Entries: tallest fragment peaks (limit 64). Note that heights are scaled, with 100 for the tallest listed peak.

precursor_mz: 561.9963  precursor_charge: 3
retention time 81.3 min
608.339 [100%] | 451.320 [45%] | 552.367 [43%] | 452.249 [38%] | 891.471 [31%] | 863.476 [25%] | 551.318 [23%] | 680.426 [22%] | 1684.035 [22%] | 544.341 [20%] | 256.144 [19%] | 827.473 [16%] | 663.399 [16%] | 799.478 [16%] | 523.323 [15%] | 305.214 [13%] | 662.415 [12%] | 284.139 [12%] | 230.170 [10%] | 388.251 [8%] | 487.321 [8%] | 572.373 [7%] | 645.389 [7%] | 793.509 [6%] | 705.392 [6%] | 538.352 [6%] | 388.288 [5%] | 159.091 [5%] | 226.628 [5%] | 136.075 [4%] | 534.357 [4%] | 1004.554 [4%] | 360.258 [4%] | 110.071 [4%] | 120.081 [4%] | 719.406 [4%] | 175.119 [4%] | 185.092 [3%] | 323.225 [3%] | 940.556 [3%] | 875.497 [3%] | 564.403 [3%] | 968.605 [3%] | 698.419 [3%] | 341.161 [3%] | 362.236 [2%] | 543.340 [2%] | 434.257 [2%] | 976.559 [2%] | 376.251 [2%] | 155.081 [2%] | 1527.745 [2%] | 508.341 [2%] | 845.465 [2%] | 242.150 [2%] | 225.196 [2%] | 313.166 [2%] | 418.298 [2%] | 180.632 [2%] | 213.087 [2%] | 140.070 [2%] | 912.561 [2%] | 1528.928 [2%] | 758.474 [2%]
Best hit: [TMTpro]-M[Oxidation]VGPWIQTK[TMTpro] (very high)
Modified residues: a TMTpro tag on the N-terminus, oxidation on M1 and a TMTpro tag on K9
Intensity explained: 77%
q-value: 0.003
Protein: Alpha-actinin-4 (Actn4, P57780)
Residues: 661-669
Taxon: Mus musculus
Cleavage: one end was not made by the enzyme
Residues the ladder does not order: none
Fragment matches:
155.08  internal GP
159.09  immonium W
242.15  internal IQ
256.14  internal PW-CO
284.14  internal PW
305.21  intact tag
341.16  internal GPW
388.25  y4-H2O^2+
451.32  y1
452.25  b1
487.32  b2-CH4SO
523.32  a2
534.36  y2-H2O
544.34  b3-CH4SO
551.32  b2
552.37  y2
608.34  b3
662.42  y3-H2O
663.40  y3-NH3
680.43  y3
705.39  b4
793.51  y4
827.47  b5-CH4SO
863.48  a5
891.47  b5
940.56  b6-CH4SO
976.56  a6
1004.55  b6

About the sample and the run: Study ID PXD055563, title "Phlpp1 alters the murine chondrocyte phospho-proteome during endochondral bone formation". The sample derives from Mus musculus. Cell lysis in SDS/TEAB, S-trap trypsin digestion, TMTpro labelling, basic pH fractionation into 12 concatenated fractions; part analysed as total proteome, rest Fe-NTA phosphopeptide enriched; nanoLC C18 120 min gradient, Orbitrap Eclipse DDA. Protease for the digest: trypsin.